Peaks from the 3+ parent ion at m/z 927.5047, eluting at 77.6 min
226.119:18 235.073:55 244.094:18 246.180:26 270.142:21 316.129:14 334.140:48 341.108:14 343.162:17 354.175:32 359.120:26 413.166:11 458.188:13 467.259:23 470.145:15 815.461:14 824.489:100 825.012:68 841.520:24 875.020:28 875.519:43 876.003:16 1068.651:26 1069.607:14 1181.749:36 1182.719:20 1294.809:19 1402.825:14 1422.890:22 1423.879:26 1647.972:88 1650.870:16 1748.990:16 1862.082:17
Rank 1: M(+15.99)SVQDNEVLTPQQIINIRPVTAAVK [highly likely]
Modified residues: oxidation on M1
Chemical formula: C120H206N34O39S
Precursor mass error: +0.7 ppm
Share of listed intensity explained: 72%
Bonds covered: 11 of 24
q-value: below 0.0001
Fragment annotation: 246.180: y2 | 841.520: y8 | 1068.651: y10 | 1181.749: y11 | 1294.809: y12 | 1422.890: y13 | 1647.972: y15 | 824.489: y15^2 | 875.020: y16^2 | 1862.082: y17 | 235.073: b2 | 334.140: b3 | 270.142: b3-CH4SO | 316.129: b3-H2O | 226.119: internal PQ | 341.108: internal DNE-H2O | 354.175: internal PQQ | 359.120: internal DNE | 458.188: internal DNEV | 467.259: internal PQQI | 875.519: y16^2 iso1

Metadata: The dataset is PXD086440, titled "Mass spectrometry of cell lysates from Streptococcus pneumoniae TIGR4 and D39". The study's record names Streptococcus pneumoniae TIGR4 and Streptococcus pneumoniae D39. Experimental condition: strain: D39; genotype: wild type; material: cell lysate; extract: size-exclusion fractions 4-5, >10 kDa, SDS-PAGE band. The peptides result from digestion with trypsin. The experiment used Q Exactive HF as its mass spectrometer.